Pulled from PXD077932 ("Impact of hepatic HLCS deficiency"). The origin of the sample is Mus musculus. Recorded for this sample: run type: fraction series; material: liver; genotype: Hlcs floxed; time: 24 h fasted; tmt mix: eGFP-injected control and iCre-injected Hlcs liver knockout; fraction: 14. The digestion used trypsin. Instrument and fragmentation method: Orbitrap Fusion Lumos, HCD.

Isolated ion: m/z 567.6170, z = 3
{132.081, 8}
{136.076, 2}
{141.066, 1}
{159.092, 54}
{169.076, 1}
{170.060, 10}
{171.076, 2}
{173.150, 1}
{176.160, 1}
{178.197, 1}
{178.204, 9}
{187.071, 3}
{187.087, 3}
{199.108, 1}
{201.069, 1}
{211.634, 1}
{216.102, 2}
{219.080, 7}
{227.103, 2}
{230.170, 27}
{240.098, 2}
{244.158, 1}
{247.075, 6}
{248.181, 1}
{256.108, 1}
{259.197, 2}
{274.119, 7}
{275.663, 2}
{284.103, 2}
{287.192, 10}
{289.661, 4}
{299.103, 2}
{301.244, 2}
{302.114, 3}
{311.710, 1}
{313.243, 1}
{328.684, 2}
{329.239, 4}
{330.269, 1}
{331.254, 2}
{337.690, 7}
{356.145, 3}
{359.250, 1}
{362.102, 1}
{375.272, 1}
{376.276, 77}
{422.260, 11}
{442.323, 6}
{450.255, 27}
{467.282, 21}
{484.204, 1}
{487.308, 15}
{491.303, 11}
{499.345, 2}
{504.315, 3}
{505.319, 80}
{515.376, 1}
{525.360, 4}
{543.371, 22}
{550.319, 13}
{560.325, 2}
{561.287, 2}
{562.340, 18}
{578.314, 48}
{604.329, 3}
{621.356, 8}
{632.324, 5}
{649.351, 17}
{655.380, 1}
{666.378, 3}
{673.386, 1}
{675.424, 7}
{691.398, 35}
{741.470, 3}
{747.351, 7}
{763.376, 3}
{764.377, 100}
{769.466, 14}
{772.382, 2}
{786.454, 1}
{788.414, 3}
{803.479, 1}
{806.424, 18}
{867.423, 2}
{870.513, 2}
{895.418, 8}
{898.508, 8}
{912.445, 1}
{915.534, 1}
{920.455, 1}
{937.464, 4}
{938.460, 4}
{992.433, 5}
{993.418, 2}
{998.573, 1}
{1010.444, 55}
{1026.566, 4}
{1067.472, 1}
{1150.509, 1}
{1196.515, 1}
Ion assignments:
* 376.28 = y1
* 505.32 = y2
* 691.40 = y3
* 806.42 = y4
* 937.46 = y5
* 287.19 = b1
* 450.26 = b2
* 578.31 = b3
* 649.35 = b4
* 764.38 = b5
* 895.42 = b6
* 1010.44 = b7
* 1196.52 = b8
* 359.25 = y1-NH3
* 487.31 = y2-H2O
* 244.16 = y2-H2O 2+
* 673.39 = y3-H2O
* 337.69 = y3-NH3 2+
* 788.41 = y4-H2O
* 561.29 = b3-NH3
* 632.32 = b4-NH3
* 747.35 = b5-NH3
* 992.43 = b7-H2O
* 993.42 = b7-NH3
* 259.20 = a1
* 422.26 = a2
* 550.32 = a3
* 621.36 = a4
* 867.42 = a6
* 187.07 = AD internal
* 219.08 = DM-CO internal
* 247.08 = DM internal
* 274.12 = DW-CO internal
* 302.11 = DW internal
* 362.10 = DMD internal
* 136.08 = immonium Y
* 159.09 = immonium W
* 230.17 = intact tag
* 938.46 = y5 M+1
Best candidate: (tmt)-GYQADMDWEK(tmt) - 99%
Chemical formula: C70[13C]8H115N15[15N]2O23S | Theoretical neutral mass: 1699.8282 Da | Precursor error: +0.6 ppm | Backbone bonds with an ion: 9 of 9 | Source protein: Aldehyde oxidase 3 (Aox3, G3X982) | Position in protein: 1140-1149 | Organism: Mus musculus | Residues whose order the peaks leave open: none